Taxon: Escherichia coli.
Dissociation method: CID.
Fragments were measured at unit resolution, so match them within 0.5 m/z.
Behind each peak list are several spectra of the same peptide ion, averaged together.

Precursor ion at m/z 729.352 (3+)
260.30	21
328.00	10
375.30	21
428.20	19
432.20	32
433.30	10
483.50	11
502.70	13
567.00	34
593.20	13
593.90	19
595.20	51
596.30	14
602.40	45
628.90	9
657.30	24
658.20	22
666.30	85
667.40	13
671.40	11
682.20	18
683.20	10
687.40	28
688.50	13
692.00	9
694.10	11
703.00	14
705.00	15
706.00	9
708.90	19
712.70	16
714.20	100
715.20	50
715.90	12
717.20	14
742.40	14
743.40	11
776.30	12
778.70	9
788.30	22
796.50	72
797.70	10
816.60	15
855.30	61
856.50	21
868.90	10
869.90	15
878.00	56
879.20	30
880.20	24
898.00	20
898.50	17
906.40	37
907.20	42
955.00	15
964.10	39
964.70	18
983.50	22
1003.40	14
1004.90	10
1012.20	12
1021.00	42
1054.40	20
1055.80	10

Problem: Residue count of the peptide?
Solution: Residue count: 19.

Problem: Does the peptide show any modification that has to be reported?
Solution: No, there is none to report.

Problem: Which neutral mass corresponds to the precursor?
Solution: 2185.034 Da, obtained as 3 × (m/z − 1.00728).

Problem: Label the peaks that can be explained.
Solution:
  260.30 y2 +LK
  375.30 y3 +D
  432.20 y4 +G
  595.20 y5 +Y
  742.40 y6 +F
  855.30 y7 +L
  983.50 y8 +Q
  1054.40 y9 +A
  428.20 b4
  1003.40 b9
  567.00 b10²⁺ +E
  602.40 b11²⁺ +A
  796.50 b14²⁺ +QLF
  878.00 b15²⁺ +Y
  906.40 b16²⁺ +G
  964.10 b17²⁺ +D
  666.30 b12²⁺ or y11²⁺
  433.30 y4 iso1
  596.30 y5 iso1

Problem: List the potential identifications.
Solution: NKANPDDTFEAQLFYGDLK
How sure: 99%

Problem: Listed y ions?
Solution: y2, y3, y4, y5, y6, y7, y8 and y9.